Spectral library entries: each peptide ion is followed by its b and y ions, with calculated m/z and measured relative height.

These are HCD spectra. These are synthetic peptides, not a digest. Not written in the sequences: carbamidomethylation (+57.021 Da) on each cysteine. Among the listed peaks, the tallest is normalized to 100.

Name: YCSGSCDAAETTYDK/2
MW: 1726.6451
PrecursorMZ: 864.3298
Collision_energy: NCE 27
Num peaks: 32
147.1128 6 y1
262.1397 12 y2
324.1013 56 b2
411.1333 9 b3
425.2031 11 y3
468.1548 3 b4
526.2507 15 y4
555.1868 3 b5
587.2401 2 y10++
627.2985 25 y5
630.7561 1 y11++
659.2668 1 y12++
702.7828 6 y13++
715.2174 1 b6
756.3410 20 y6
782.7982 22 y14++
827.3781 21 y7
830.2444 3 b7
898.4153 17 y8
901.2815 3 b8
972.3186 2 b9
1013.4422 19 y9
1101.3612 3 b10
1173.4729 23 y10
1202.4088 1 b11
1260.5049 17 y11
1303.4565 1 b12
1317.5264 34 y12
1404.5583 100 y13
1466.5199 1 b13
1564.5890 3 y14
1581.5469 1 b14

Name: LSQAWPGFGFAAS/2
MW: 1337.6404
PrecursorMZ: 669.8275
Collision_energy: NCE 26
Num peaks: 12
177.0870 7 y2
248.1241 3 y3
329.1819 8 b3
400.2191 18 b4
586.2984 28 b5
683.3511 4 b6
753.3566 100 y8
887.4410 5 b8
939.4359 8 y9
944.4625 4 b9
1091.5309 8 b10
1162.5680 7 b11

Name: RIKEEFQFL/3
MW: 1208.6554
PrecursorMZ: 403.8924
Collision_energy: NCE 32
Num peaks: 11
132.1019 100 y1
270.1924 38 b2
279.1703 12 y2
328.6899 23 b5++
398.2874 26 b3
402.2242 42 b6++
466.2534 26 b7++
527.3300 18 b4
656.3726 53 b5
803.4410 35 b6
931.4996 14 b7

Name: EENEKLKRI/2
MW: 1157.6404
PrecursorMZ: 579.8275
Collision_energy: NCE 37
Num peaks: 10
259.0925 33 b2
288.2030 39 y2
373.1354 20 b3
416.2980 73 y3
450.7849 49 y7++
514.2802 95 b8++
529.3820 100 y4
657.4770 98 y5
786.5196 48 y6
900.5625 50 y7

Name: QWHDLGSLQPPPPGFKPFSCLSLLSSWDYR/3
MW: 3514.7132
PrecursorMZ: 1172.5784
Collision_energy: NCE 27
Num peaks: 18
175.1190 17 y1
338.1823 73 y2
452.2041 14 b3
567.2310 11 b4
680.3151 10 b5
813.3526 12 y6
865.9140 15 y14++
926.4366 12 y7
937.4526 16 b8
1039.5208 11 y8
1065.5112 50 b9
1126.5527 9 y9
1129.0592 21 y19++
1177.5856 30 y20++
1226.1119 100 y21++
1418.7100 13 y25++
1532.7655 10 y27++
1730.8207 14 y14

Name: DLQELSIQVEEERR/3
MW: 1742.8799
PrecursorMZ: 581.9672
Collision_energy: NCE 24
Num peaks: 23
166.1137 1 y2++
175.1190 1 y1
229.1183 22 b2
230.6350 1 y3++
295.1562 1 y4++
331.2201 2 y2
357.1768 8 b3
359.6776 1 y5++
409.2118 1 y6++
460.2627 1 y3
473.2411 6 y7++
486.2195 7 b4
529.7831 9 y8++
573.2991 43 y9++
589.3052 1 y4
599.3035 2 b5
629.8411 46 y10++
694.3624 100 y11++
718.3478 1 y5
758.3917 97 y12++
799.4196 1 b7
817.4163 1 y6
927.4782 1 b8

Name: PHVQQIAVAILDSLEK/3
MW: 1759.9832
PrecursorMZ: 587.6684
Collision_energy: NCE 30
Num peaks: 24
147.1128 6 y1
235.1190 6 b2
276.1554 7 y2
295.6559 21 b5++
352.1979 31 b6++
352.6949 15 y6++
387.7165 57 b7++
389.2395 6 y3
409.2369 8 y7++
437.2507 38 b8++
462.2459 6 b4
472.7693 17 b9++
476.2715 18 y4
590.3045 51 b5
591.2985 61 y5
703.3886 40 b6
704.3825 100 y6
774.4257 82 b7
817.4666 59 y7
873.4941 22 b8
888.5037 74 y8
944.5312 41 b9
987.5721 46 y9
1058.6093 23 y10